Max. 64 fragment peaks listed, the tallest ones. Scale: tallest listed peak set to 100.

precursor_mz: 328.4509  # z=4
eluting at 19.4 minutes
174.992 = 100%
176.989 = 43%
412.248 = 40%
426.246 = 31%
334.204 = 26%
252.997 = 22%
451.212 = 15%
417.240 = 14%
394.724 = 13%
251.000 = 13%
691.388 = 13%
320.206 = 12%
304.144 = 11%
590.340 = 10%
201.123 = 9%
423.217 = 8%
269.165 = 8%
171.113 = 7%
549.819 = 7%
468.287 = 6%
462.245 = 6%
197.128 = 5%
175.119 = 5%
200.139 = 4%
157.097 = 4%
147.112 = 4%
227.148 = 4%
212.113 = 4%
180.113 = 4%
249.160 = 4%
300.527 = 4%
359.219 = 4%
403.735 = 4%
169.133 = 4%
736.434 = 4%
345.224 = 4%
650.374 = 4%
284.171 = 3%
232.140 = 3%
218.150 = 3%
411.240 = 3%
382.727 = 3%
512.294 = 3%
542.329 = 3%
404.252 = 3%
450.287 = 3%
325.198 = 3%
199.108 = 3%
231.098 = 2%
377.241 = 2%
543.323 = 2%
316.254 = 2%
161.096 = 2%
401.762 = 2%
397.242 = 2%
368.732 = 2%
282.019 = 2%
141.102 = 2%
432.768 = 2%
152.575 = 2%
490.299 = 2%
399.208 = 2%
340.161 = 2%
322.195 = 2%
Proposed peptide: VLYAKNKYLAK (confidence 0.90)
Modifications: none
Molecular formula: C63H103N15O15
Calculated mass: 1309.7758 Da
Mass error: -1.0 ppm
Share of listed intensity explained: 7%
Bond coverage: 6 of 10
Protein match: Protein arginine N-methyltransferase 3 (PRMT3, O60678)
Protein positions: 344-354
Precursor neutral mass: 1309.774 Da
Assigned peaks: y1 = 147.112 | y2-H2O = 200.139 | y2-NH3 = 201.123 | y2 = 218.150 | y7++ = 432.768 | y8++ = 468.287 | y9++ = 549.819 | y6 = 736.434

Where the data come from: Sample species: Homo sapiens. Experimental condition: strain: LP-1; material: cell line MHC class I immunopeptides; extract: 50% acetonitrile C18 elution. No protease was added before measurement. Instrument and fragmentation method: Q Exactive, HCD.